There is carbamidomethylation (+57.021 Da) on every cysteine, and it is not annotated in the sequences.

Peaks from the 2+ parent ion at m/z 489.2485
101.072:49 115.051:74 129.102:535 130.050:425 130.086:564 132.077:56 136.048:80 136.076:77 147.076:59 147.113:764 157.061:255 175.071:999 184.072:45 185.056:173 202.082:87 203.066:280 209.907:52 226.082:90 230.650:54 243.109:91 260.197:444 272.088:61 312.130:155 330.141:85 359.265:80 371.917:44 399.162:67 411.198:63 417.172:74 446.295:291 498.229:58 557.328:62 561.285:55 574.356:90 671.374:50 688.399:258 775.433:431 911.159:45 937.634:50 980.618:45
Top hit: DSSNQSVLK
ID confidence: very high, 99%
Close rivals: none close
Modifications: none
Molecular formula: C39H68N12O17
Calculated monoisotopic mass: 976.4825 Da
Error: -0.1 ppm
Intensity explained: 77%
Bond coverage: 7 of 8
Precursor neutral mass: 976.482 Da
Specificity: one end was not made by the enzyme
Stretches of unproven order: D1-S2
Identified fragments: 147.113 = y1, 260.197 = y2, 359.265 = y3, 446.295 = y4, 574.356 = y5, 688.399 = y6, 775.433 = y7, 203.066 = b2, 129.102 = y1-H2O, 130.086 = y1-NH3, 557.328 = y5-NH3, 671.374 = y6-NH3, 185.056 = b2-H2O, 272.088 = b3-H2O, 175.071 = a2, 184.072 = int SN-H2O, 202.082 = int SN, 243.109 = int NQ, 312.130 = int SNQ-H2O, 330.141 = int SNQ, 417.172 = int SSNQ, 101.072 = Imm-Q

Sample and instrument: Sample source (organism): Mus musculus. Experimental condition: fraction: SAX fraction pH 3. Peptides were generated by digestion with trypsin. Dissociation method: HCD.